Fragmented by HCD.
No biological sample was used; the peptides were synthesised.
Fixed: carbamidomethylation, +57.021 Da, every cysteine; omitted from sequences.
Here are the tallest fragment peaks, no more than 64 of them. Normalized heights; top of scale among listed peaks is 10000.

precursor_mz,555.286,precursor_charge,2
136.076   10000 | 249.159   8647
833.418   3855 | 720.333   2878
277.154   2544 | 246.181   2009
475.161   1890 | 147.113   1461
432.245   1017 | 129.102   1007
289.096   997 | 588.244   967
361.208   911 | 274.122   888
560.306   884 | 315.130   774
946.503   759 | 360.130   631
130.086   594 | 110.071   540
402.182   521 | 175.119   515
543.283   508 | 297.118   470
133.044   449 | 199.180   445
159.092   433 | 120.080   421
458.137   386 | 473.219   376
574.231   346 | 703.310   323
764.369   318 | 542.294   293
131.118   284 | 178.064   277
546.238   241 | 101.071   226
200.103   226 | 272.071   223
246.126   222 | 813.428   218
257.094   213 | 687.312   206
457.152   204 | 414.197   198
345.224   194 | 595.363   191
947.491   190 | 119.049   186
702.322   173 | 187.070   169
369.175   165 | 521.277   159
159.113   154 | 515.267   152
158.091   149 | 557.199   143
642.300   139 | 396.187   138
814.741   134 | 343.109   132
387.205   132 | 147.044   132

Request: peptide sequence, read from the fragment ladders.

The neutral mass of the precursor (m/z 555.286, 2+) is 1108.557 Da.

For the y series, read from the C-terminus and start from water plus a proton (19.018):
y1 147.113: +128.095 = K
y2 246.181: +99.068 = V
y3 361.208: +115.027 = D
y4 432.245: +71.037 = A
y5 560.306: +128.061 = Q
y6 720.333: +160.027 = C(+57.02)
y7 833.418: +113.085 = L/I
y8 946.503: +113.085 = L/I
The gap from the last y ion to the whole peptide (MH+) is 163.06, which corresponds to Y

The peptide that matches is YLLCQADVK, with a calculated mass of 1108.559 Da. The steps do not tell L from I, so the letters chosen there are not shown by the ladders.

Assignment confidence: near certain, 99%
Interpreted peaks: imm(Y) at 136.076, a2 at 249.159, y7 at 833.418, y6 at 720.333, b2 at 277.154, y2 at 246.181, CQAD internal at 475.161, y1 at 147.113, y4 at 432.245, y1-H2O at 129.102, CQ internal at 289.096, y3 at 361.208, LC internal at 274.122, y5 at 560.306, QAD internal at 315.130, y8 at 946.503, y1-NH3 at 130.086, LCQ internal at 402.182, y5-NH3 at 543.283, imm(C(cam)) at 133.044, LCQA internal at 473.219, y6-NH3 at 703.310, y5-H2O at 542.294, imm(Q) at 101.071, QA internal at 200.103, LC-CO internal at 246.126, QADV internal at 414.197, y6-H2O at 702.322, AD internal at 187.070, LLCQ internal at 515.267, LLC internal at 387.205